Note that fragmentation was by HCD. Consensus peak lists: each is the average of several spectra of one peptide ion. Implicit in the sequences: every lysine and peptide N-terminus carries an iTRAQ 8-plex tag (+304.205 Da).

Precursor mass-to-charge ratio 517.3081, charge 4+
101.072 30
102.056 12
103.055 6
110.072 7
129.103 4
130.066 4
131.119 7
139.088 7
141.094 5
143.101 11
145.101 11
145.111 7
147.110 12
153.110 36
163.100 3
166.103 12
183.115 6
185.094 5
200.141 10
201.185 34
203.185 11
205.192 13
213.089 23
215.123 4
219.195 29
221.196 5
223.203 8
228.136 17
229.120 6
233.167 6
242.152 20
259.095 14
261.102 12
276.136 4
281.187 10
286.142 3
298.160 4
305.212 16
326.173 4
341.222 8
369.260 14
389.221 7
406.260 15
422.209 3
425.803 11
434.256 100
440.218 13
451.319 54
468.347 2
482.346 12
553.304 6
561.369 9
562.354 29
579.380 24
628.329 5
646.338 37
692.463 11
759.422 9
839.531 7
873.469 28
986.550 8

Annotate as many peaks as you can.
451.319 is y1, 579.380 is y2, 692.463 is y3, 839.531 is y4, 434.256 is b1, 646.338 is b3, 759.422 is b4, 873.469 is b5, 986.550 is b6, 561.369 is y2-H2O, 562.354 is y2-NH3, 628.329 is b3-H2O, 406.260 is a1, 326.173 is int PDL, 341.222 is int LNL, 389.221 is int LQF, 440.218 is int PDLN, 553.304 is int PDLNL, 101.072 is imm(Q), 102.056 is imm(E), 305.212 is tag ion

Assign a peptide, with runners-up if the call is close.
EPDLNLLQFLQK
Posterior probability: 0.99

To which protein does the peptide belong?
Protein YihD (yihD, P0ADP9), residues 20 to 31.

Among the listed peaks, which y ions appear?
y1, y2, y3 and y4.